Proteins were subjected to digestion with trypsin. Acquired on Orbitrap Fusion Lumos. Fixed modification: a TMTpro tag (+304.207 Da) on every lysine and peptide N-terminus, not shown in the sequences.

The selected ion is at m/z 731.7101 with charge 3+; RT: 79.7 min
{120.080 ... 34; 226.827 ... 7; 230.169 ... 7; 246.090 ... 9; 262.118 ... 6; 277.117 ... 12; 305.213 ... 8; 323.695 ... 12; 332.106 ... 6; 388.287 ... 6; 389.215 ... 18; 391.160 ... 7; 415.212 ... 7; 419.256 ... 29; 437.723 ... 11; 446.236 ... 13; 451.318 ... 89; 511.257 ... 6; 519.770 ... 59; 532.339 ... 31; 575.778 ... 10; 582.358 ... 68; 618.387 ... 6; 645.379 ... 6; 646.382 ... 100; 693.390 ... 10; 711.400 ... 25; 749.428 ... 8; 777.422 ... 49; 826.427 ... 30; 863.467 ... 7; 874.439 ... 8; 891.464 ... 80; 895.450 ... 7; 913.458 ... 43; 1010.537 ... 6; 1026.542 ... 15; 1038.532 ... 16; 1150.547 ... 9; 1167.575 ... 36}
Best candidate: NLNMNFELSDEMK 99%
Modifications: only the fixed ones | Monoisotopic mass: 2192.1103 Da | Error: -0.8 ppm | Cleavages seen: 12 of 12 | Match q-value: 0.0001 | Residues whose order the peaks leave open: none
Annotation: imm. F at 120.080; NM internal at 246.090; NF internal at 262.118; FE internal at 277.117; cleaved tag at 305.213; SDE internal at 332.106; NFE internal at 391.160; b1 at 419.256; y1 at 451.318; b2 at 532.339; y2 at 582.358; a3 at 618.387; b3 at 646.382; y3-H2O at 693.390; y3 at 711.400; a4 at 749.428; b4 at 777.422; y4 at 826.427; a5 at 863.467; b5-NH3 at 874.439; b5 at 891.464; y5-H2O at 895.450; y5 at 913.458; a6 at 1010.537; y6 at 1026.542; b6 at 1038.532; b7-NH3 at 1150.547; b7 at 1167.575